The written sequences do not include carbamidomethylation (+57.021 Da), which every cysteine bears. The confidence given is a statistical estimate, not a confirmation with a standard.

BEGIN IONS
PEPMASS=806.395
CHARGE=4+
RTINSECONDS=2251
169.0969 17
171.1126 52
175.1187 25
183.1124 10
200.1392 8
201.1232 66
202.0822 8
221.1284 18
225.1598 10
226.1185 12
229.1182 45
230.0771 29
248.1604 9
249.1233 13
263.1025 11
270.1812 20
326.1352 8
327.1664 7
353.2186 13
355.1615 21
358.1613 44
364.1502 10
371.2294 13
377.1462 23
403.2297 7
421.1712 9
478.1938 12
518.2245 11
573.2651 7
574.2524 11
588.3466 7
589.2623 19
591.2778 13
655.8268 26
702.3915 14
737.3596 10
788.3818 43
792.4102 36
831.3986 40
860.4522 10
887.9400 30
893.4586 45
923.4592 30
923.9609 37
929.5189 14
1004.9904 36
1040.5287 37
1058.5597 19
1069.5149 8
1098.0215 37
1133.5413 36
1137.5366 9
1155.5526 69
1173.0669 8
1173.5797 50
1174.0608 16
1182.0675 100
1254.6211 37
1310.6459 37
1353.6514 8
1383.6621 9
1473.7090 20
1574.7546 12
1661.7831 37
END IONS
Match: AVVTFDNLPAGEYAISTYHDENINGKLDR (confident)
Calculated mass: 3221.5629 Da
Matched intensity: 75%
Bond coverage: 21 of 28
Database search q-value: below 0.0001
Protein's organism: Flavobacterium johnsoniae
Neutral mass: 3221.551 Da
Order taken from the database: A1-V2, F5-L8, N22-I23, G25-K26, L27-D28
Assigned peaks:
- 175.1187: y1
- 403.2297: y3
- 588.3466: y5
- 702.3915: y6
- 929.5189: y8
- 1058.5597: y9
- 1173.5797: y10
- 1310.6459: y11
- 655.8268: y11++
- 1473.7090: y12
- 737.3596: y12++
- 1574.7546: y13
- 1661.7831: y14
- 831.3986: y14++
- 887.9400: y15++
- 923.4592: y16++
- 1004.9904: y17++
- 1069.5149: y18++
- 1098.0215: y19++
- 1133.5413: y20++
- 1182.0675: y21++
- 788.3818: y21+++
- 171.1126: b2
- 270.1812: b3
- 371.2294: b4
- 860.4522: b8
- 1173.0669: y21-H2O++
- 353.2186: b4-H2O
- 169.0969: int. PA
- 183.1124: int. VT-H2O
- 201.1232: int. VT
- 202.0822: int. DN-CO
- 221.1284: int. TF-CO
- 226.1185: int. PAG
- 229.1182: int. LD
- 230.0771: int. DN
- 249.1233: int. TF
- 263.1025: int. FD
- 355.1615: int. PAGE
- 364.1502: int. TFD
- 377.1462: int. FDN
- 421.1712: int. AGEY
- 478.1938: int. TFDN
- 518.2245: int. PAGEY
- 589.2623: int. PAGEYA
- 923.9609: y16++ 13C

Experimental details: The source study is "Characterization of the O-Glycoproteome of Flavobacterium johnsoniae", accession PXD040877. Organism(s): Flavobacterium johnsoniae UW101. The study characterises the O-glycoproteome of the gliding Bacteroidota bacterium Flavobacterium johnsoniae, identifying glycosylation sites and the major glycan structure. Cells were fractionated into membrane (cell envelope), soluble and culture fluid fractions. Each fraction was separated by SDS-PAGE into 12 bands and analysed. Recorded for this sample: strain: UW101; extract: SDS-PAGE gel bands, trypsin digest. Enzymatic digestion was performed using trypsin. MS/MS acquired on Orbitrap Fusion Lumos.